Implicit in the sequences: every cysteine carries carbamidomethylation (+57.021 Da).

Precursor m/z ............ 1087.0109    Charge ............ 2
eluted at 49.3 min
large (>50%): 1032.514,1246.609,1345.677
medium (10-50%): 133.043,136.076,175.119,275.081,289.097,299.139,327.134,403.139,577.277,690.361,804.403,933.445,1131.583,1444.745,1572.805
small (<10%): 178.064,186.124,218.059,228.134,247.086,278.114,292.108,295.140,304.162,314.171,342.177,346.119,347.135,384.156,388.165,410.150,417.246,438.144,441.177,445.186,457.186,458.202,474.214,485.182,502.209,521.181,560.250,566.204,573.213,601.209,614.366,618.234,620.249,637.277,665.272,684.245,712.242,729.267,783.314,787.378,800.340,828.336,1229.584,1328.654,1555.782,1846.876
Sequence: YYGGCQVVDVVENLCIER
Estimated confidence: 99%
PTMs: only the fixed ones; Molecular formula: C93H145N25O31S2; Monoisotopic mass: 2171.9980 Da; Precursor error: +4.3 ppm; Bond coverage: 16 of 17; Protein: Serine hydroxymethyltransferase (glyA, A0A2G8I1R4); Position in protein: 56-73; Taxon: Prevotella intermedia
Annotated peaks: 133.043 (imm(C(cam))), 136.076 (imm(Y)), 175.119 (y1), 218.059 (int GC), 228.134 (int QV), 275.081 (int GGC), 278.114 (int YGG), 289.097 (int CQ), 299.139 (a2), 304.162 (y2), 314.171 (int VVD), 327.134 (b2), 346.119 (int GCQ), 384.156 (b3), 388.165 (int CQV), 403.139 (int GGCQ), 417.246 (y3), 438.144 (int YGGC), 441.177 (b4), 445.186 (int GCQV), 560.250 (y4-17), 573.213 (a5), 577.277 (y4), 601.209 (b5), 690.361 (y5), 712.242 (b6-17), 729.267 (b6), 787.378 (y6-17), 800.340 (a7), 804.403 (y6), 828.336 (b7), 933.445 (y7), 1032.514 (y8), 1131.583 (y9), 1229.584 (y10-17), 1246.609 (y10), 1328.654 (y11-17), 1345.677 (y11), 1444.745 (y12), 1555.782 (y13-17), 1572.805 (y13), 1846.876 (y16)

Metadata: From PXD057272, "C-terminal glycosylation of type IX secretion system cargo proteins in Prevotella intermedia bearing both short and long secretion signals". Sampled organism(s): Prevotella intermedia ATCC 25611 = DSM 20706. Sample details: strain: ATCC 25611; medium: brain-heart infusion and tryptic soy broth with hemin, vitamin K and cysteine; time: 24 h growth. Digestion enzyme: trypsin. Acquisition was done on Orbitrap Fusion Lumos.